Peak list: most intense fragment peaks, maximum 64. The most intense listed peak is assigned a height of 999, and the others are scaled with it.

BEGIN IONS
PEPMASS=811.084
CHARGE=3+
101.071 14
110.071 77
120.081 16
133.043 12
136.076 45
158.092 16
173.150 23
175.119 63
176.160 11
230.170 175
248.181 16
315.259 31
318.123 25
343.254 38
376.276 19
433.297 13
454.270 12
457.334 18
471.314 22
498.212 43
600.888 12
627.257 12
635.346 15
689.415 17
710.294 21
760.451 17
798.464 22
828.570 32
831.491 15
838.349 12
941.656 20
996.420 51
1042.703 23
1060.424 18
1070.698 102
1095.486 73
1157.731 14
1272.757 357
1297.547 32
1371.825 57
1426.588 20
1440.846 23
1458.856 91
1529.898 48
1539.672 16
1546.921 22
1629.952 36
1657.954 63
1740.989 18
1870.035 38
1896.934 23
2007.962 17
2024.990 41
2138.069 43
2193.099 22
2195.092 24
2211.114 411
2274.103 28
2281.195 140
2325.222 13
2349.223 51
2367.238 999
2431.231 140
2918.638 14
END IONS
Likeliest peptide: [TMT6plex]-IQK[TMT6plex]LESDVSAQM[Oxidation]EYC[Carbamidomethyl]R - almost certain
Mods: a TMT 6/10/11-plex tag on the N-terminus, a TMT 6/10/11-plex tag on K3, oxidation on M12 and carbamidomethylation on C15 | Elemental formula: C97[13C]8H173N25[15N]2O34S2 | Calculated mass: 2430.2289 Da | Share of listed intensity explained: 47% | Backbone bonds with an ion: 14 of 15 | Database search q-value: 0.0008 | Measured neutral mass: 2430.230 Da
Assignments: 1272.76 -> b7 | 230.17 -> intact tag | 2431.23 -> parent | 1070.70 -> b5 | 1458.86 -> b9 | 1095.49 -> y9-CH4SO | 175.12 -> y1 | 1657.95 -> b11 | 1371.83 -> b8 | 996.42 -> y8-CH4SO | 1529.90 -> b10 | 136.08 -> immonium Y | 498.21 -> y3 | 2024.99 -> y15-CH4SO | 343.25 -> b1 | 1870.04 -> b13-CH4SO | 1629.95 -> a11 | 828.57 -> b3 | 1297.55 -> y11-CH4SO | 315.26 -> a1 | 318.12 -> y2-NH3 | 1440.85 -> b9-H2O | 1896.93 -> y14-CH4SO | 1042.70 -> a5 | 471.31 -> b2 | 710.29 -> y5-CH4SO | 1426.59 -> y12-CH4SO | 941.66 -> b4 | 1060.42 -> y8 | 1740.99 -> b12-CH4SO | 158.09 -> y1-NH3 | 1539.67 -> y13-CH4SO | 1157.73 -> b6 | 101.07 -> immonium Q | 133.04 -> immonium C(cam) | 838.35 -> y6-CH4SO | 627.26 -> y4

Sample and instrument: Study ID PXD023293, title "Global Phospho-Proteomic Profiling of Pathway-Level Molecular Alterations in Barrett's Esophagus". Sample origin: Homo sapiens. Experimental condition: material: esophageal biopsy; multiplexed: Barrett's esophagus, paired adjacent normal and non-Barrett's control biopsies. Enzyme used for proteolysis: trypsin. For these measurements the instrument was Q Exactive HF-X. Fragment peaks have been charge-reduced to 1+ wherever their charge could be determined.